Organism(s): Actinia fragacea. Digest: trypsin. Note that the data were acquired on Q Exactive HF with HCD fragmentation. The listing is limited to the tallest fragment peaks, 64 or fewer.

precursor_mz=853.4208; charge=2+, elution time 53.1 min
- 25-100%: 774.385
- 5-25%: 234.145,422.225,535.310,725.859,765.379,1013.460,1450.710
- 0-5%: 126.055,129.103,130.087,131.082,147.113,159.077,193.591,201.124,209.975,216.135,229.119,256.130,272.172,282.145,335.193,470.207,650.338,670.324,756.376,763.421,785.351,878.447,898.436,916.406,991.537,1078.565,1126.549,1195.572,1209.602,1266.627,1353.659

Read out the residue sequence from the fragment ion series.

The 2+ precursor ion, m/z 853.4208, has neutral mass 1704.827 Da.

y ions in order from the C-terminus, measured from water plus a proton (19.018):
y1 147.113: +128.095 = K
y2 234.145: +87.032 = S
y3 335.193: +101.048 = T
y4 422.225: +87.032 = S
y5 535.310: +113.085 = L/I
y6 650.338: +115.028 = D
y7 763.421: +113.083 = L/I
y8 878.447: +115.026 = D
y9 991.537: +113.090 = L/I
y10 1078.565: +87.028 = S
y11 1209.602: +131.037 = M
y12 1266.627: +57.025 = G
y13 1353.659: +87.032 = S
y14 1450.710: +97.051 = P
MH+ minus the last y ion: 255.12 = an unread stretch

The b-ion series, read from the N-terminus, with a start of 1.007 (one proton):
b2 159.077: +158.070 = perhaps A + S, or G + T (order unknown)
b3 256.130: +97.053 = P

So far the sequence reads {158.070}PPSGMSLDLDLSTSK, with masses in place of the unread parts. L stands for leucine or isoleucine, which have the same mass.

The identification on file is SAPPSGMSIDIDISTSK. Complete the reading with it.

SA accounts for the 158.070 gap (calc. 158.069).
The peptide's calculated mass is 1704.824 Da.

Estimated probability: 99%
Explained peaks:
774.39 → y15^2
1450.71 → y14
725.86 → y14^2
535.31 → y5
422.23 → y4
765.38 → y15-H2O^2
234.15 → y2
1078.57 → y10
335.19 → y3
878.45 → y8
1353.66 → y13
1266.63 → y12
650.34 → y6
763.42 → y7
129.10 → y1-H2O
147.11 → y1
282.15 → internal-PPS
201.12 → internal-SI
991.54 → y9
256.13 → b3
470.21 → internal-PPSGM
1209.60 → y11
159.08 → b2
229.12 → internal-ID
131.08 → a2
216.14 → y2-H2O
130.09 → y1-NH3